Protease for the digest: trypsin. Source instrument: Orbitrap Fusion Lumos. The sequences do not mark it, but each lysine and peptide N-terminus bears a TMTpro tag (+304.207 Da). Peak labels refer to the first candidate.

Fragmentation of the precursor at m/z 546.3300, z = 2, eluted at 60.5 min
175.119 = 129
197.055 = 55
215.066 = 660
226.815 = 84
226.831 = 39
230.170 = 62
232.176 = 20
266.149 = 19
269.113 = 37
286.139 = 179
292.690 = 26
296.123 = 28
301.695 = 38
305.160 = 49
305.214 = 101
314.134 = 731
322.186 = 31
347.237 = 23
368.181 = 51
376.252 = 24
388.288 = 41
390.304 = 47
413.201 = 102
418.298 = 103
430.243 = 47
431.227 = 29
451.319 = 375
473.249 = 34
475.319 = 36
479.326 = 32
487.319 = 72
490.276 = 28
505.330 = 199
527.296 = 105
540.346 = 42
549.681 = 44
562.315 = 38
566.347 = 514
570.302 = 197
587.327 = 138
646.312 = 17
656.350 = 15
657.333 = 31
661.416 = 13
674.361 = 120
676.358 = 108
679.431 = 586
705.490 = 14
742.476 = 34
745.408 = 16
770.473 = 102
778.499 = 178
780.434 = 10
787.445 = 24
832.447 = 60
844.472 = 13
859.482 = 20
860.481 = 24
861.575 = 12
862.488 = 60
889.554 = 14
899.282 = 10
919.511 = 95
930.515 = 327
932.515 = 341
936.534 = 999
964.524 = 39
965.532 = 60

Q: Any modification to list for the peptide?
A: No, nothing to report.

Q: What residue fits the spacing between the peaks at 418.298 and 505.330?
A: The match is serine (S): gap 87.032, residue mass 87.032.

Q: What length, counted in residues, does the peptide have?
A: Its length is 7 residues.

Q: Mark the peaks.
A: 505.33: b2, 570.30: y5-NH3, 587.33: y5, 175.12: y1, 674.36: y6, 418.30: b1, 770.47: b5, 305.21: whole tag, 487.32: b2-H2O, 305.16: y2-NH3, 390.30: a1, 473.25: y4-NH3, 742.48: a5, 657.33: y6-NH3, 322.19: y2, 490.28: y4, 656.35: y6-H2O

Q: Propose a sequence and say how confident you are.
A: {"LSPPAFR": 0.98}

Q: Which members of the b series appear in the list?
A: b1, b2 and b5.

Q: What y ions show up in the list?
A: y1, y2, y4, y5 and y6.

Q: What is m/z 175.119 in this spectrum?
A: Peak m/z 175.119 -> y1: the last residue (R), charge 1+.